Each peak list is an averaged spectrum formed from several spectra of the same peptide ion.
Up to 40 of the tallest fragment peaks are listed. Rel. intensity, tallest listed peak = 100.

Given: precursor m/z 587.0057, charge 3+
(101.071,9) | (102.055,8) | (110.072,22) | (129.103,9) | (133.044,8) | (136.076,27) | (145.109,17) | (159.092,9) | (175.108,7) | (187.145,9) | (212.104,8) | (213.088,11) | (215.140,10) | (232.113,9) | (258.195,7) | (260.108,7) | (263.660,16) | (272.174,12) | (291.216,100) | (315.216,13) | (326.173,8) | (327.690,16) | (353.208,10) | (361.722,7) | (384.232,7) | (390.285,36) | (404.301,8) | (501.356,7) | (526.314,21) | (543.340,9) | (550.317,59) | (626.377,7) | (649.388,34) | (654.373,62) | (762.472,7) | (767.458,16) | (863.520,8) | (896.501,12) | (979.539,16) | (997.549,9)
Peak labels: imm. Q = 101.071, imm. E = 102.055, imm. C(cam) = 133.044, intact tag = 145.109, int. TL-CO = 187.145, int. PN = 212.104, int. TL = 215.140, int. VC(cam)-CO = 232.113, b1 = 258.195, int. VC(cam) = 260.108, y1 = 291.216, b2 = 315.216, y2 = 390.285, b4 = 526.314, y3 = 550.317, a5 = 626.377, y4 = 649.388, b5 = 654.373, y5 = 762.472, b6 = 767.458, y6 = 863.520, b7 = 896.501, b8-H2O = 979.539, b8 = 997.549
Best hit: (itraq4)-LGPNQIETLVC(cam)VK(itraq4)
Confidence: secure, 99%
Modified residues: an iTRAQ 4-plex tag on the N-terminus, carbamidomethylation on C11 and an iTRAQ 4-plex tag on K13
Elemental formula: C72[13C]6H135N19[15N]2O22S
Bonds covered: 11 of 12
Order not fixed by the main ion series: P3-N4

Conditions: The sample was taken from Plasmodium falciparum. Peptides were fragmented with HCD.